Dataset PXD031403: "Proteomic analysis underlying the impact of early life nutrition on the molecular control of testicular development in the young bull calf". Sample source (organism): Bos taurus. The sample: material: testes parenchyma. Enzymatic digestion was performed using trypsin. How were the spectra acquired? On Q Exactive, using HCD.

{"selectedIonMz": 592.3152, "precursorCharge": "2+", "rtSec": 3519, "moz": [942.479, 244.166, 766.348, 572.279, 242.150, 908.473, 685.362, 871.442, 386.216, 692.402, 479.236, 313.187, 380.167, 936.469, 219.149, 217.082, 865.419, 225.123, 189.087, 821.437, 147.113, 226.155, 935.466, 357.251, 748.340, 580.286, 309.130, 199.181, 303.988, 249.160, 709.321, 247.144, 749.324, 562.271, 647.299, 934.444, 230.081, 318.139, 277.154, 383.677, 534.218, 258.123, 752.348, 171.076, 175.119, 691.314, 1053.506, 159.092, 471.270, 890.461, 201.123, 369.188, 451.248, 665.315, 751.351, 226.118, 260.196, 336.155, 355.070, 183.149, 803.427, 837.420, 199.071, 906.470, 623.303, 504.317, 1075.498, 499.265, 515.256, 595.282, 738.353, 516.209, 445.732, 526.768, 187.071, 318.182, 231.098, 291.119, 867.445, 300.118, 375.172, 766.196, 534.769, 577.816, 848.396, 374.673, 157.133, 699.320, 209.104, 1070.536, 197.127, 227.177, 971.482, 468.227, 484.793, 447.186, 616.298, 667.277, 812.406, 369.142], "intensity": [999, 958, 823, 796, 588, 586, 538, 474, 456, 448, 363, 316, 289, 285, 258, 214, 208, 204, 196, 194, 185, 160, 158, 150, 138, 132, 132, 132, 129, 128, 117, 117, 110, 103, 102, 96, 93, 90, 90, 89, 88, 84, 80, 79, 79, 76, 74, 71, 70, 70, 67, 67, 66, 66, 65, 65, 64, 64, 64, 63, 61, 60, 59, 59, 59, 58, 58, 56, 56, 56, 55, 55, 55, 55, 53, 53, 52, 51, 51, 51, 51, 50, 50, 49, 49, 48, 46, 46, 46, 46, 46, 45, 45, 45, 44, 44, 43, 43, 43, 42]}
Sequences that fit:
- LQAWLGEPGGR (prob. 0.99)
Elemental formula: C53H82N16O15 | Matched intensity: 34% | Cleavages seen: 8 of 10 | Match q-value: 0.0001 | Protein: Muellerian-inhibiting factor (AMH, P03972) | Protein positions: 132-142 | Order not fixed by the main ion series: P8-G10
Peak identities:
mz,ion
159.092,imm. W
175.119,y1
225.123,b2-NH3
242.150,b2
313.187,b3
369.188,y4-NH3
386.216,y4
471.270,a4
499.265,b4
515.256,y5
526.768,y10-H2O^2
572.279,y6
685.362,y7
871.442,y8
935.466,b9-NH3
942.479,y9
1053.506,y10-NH3
1070.536,y10
Another precursor seems to contribute: NGHAVTEGVSETSFLPK/3 at m/z 591.63, with y1 147.113, y2 244.166, b3 309.130, y3 357.251, b4 380.167, b5 479.236, y4 504.317, b6 580.286, y6 692.402, b7 709.321, b8 766.348, y7 821.437, b9 865.419, y8 908.473